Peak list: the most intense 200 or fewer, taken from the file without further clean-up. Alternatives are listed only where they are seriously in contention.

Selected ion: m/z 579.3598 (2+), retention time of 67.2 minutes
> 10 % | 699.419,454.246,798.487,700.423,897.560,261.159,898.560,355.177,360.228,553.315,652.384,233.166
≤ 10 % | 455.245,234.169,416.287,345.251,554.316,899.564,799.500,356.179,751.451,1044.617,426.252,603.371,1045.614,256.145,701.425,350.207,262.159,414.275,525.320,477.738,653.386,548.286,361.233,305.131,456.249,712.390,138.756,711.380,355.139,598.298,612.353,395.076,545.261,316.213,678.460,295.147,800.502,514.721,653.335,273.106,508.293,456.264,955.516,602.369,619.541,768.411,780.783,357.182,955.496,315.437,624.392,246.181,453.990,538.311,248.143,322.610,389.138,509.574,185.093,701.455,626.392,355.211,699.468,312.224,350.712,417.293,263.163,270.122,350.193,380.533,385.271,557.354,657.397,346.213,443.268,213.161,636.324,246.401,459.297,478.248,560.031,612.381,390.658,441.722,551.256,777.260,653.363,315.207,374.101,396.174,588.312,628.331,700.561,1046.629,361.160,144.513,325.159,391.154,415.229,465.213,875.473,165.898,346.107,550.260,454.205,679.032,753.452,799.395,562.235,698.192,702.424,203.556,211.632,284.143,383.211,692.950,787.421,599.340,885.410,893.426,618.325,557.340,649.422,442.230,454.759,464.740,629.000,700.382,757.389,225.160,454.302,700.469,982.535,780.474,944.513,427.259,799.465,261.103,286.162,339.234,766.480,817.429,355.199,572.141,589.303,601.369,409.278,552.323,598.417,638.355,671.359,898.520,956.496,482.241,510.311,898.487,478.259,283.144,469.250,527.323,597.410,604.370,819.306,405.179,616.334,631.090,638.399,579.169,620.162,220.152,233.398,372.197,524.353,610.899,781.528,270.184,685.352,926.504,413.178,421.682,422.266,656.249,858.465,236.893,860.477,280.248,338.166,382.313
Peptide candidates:
1) LFVVPWAVVK - 99%
Molecular formula: C60H92N12O11
Share of listed intensity explained: 59%
Cleavages seen: 8 of 9
Protein: Glucagon receptor (GCGR, P47871)
Residues: 277-286
Organism: Homo sapiens
Measured neutral mass: 1156.705 Da
Cleavage: one end was not made by the enzyme
Order taken from the database: V9-K10
Matched peaks: 233.17 (a2) | 246.18 (y2) | 261.16 (b2) | 345.25 (y3) | 346.21 (int. FVV) | 355.18 (int. PWA) | 356.18 (int. PWA 13C) | 357.18 (int. PWA 13C2) | 360.23 (b3) | 361.23 (b3 13C) | 416.29 (y4) | 417.29 (y4 13C) | 443.27 (int. FVVP) | 454.25 (int. VPWA) | 455.25 (int. VPWA 13C) | 456.25 (int. VPWA 13C2) | 459.30 (b4) | 553.32 (int. PWAVV) | 554.32 (int. PWAVV 13C) | 602.37 (y5) | 699.42 (y6) | 700.42 (y6 13C) | 701.43 (y6 13C2) | 702.42 (y6 13C3) | 798.49 (y7) | 897.56 (y8) | 898.56 (y8 13C) | 899.56 (y8 13C2) | 1044.62 (y9) | 1045.61 (y9 13C)

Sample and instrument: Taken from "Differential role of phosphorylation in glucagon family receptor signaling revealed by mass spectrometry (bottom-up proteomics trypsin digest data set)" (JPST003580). The material is from Homo sapiens. Sample conditions: strain: FreeStyle 293-F; material: cells; treatment: glucagon (1-29); dose: 1 µM; time: 10 min. Enzyme: trypsin.